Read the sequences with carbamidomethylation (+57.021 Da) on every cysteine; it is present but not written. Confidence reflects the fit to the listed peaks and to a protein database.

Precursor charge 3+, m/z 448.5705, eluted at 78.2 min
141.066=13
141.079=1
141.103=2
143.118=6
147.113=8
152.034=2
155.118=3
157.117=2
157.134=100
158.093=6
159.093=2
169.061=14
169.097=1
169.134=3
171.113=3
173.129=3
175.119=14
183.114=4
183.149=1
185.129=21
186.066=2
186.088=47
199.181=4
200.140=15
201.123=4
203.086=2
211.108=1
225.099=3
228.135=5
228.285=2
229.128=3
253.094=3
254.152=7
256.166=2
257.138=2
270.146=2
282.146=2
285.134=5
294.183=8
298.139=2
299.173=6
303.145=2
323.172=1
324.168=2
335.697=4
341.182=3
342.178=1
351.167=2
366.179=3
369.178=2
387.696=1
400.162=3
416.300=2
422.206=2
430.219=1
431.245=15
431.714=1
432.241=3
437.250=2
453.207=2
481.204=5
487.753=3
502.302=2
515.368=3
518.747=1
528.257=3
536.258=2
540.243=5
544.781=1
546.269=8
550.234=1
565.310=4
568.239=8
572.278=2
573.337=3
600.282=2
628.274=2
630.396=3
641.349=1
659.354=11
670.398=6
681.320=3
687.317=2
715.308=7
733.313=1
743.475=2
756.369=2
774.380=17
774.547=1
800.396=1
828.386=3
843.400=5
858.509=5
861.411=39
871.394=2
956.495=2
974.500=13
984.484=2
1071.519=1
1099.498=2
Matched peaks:
y1 147.113
a2 157.134
int. AN-CO 158.093
int. LS-CO 173.129
int. LS-H2O 183.114
b2 185.129
int. AN 186.088
int. NL-CO 200.140
int. LS 201.123
int. DH-CO 225.099
int. NL 228.135
int. DH 253.094
b3 256.166
int. HF-CO 257.138
int. HF 285.134
y2 294.183
int. IAN 299.173
int. LDH 366.179
y6 2+ 387.696
int. DHF 400.162
y7-H2O 2+ 422.206
y3 431.245
int. DLDH 481.204
y8 2+ 487.753
y4-H2O 528.257
y9-NH3 2+ 536.258
y9 2+ 544.781
y4 546.269
y5-H2O 641.349
y5 659.354
y6-H2O 756.369
y6 774.380
y7-H2O 843.400
y7 861.411
y8-H2O 956.495
y8 974.500
y9-NH3 1071.519
Sequences that fit:
1. AIANLSDLDHFK (99%)
PTMs: none; Share of listed intensity explained: 66%; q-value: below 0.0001; Protein: Glutaminyl-peptide cyclotransferase (A0A8R2GA92); Protein positions: 44-55; Protein's organism: Bombyx mori; Observed mass: 1342.690 Da; Residues the ladder does not order: A1-I2

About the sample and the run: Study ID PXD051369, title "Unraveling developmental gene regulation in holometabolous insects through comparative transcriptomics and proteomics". Source species: Bombyx mori. Sample conditions: material: whole animal; time: pupa, day 3 post-pupation; stage: pupa. Digestion enzyme: trypsin. Recorded with HCD fragmentation (instrument: Orbitrap Exploris 480).